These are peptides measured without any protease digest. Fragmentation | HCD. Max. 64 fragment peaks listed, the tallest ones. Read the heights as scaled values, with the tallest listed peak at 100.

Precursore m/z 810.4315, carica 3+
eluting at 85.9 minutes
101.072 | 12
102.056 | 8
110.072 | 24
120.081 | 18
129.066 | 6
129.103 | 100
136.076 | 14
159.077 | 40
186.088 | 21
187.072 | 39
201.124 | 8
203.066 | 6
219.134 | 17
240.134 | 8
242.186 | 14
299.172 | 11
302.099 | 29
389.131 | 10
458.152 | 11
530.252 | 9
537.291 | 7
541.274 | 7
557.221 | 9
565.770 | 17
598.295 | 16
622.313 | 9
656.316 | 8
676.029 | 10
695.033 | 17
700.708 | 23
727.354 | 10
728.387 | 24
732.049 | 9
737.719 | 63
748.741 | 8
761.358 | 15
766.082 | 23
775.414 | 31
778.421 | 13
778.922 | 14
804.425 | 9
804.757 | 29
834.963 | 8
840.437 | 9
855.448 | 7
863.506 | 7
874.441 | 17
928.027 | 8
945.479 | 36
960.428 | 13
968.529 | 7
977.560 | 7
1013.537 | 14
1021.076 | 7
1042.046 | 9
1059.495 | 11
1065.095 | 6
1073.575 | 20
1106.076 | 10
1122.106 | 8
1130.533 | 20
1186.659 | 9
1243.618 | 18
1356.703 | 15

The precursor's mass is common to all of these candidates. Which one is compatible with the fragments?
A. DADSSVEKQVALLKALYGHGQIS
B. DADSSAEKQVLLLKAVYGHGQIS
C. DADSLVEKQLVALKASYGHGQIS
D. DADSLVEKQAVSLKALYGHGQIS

Option A.

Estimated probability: 99%
Explained peaks: 101.072 immonium Q; 102.056 immonium E; 110.072 immonium H; 136.076 immonium Y; 159.077 a2; 186.088 internal-GQ; 187.072 b2; 201.124 y2-H2O; 203.066 internal-DS; 219.134 y2; 242.186 internal-LK; 299.172 internal-QVA; 302.099 b3; 389.131 b4; 458.152 b5-H2O; 530.252 b10^2; 537.291 y10^2; 541.274 y5; 557.221 b6-H2O; 565.770 b11^2; 598.295 y6; 622.313 b12^2; 761.358 y7; 778.421 b15^2; 778.922 b15^2 13C; 804.425 precursor-H2O^3; 804.757 precursor-NH3^3; 834.963 b16^2; 863.506 y16^2; 874.441 y8; 928.027 y17^2; 945.479 y9; 960.428 b9; 977.560 y18^2; 1013.537 b19^2; 1021.076 y19^2; 1042.046 b20^2; 1059.495 b10; 1073.575 y10; 1106.076 b21^2; 1122.106 y21^2; 1130.533 b11; 1186.659 y11; 1243.618 b12; 1356.703 b13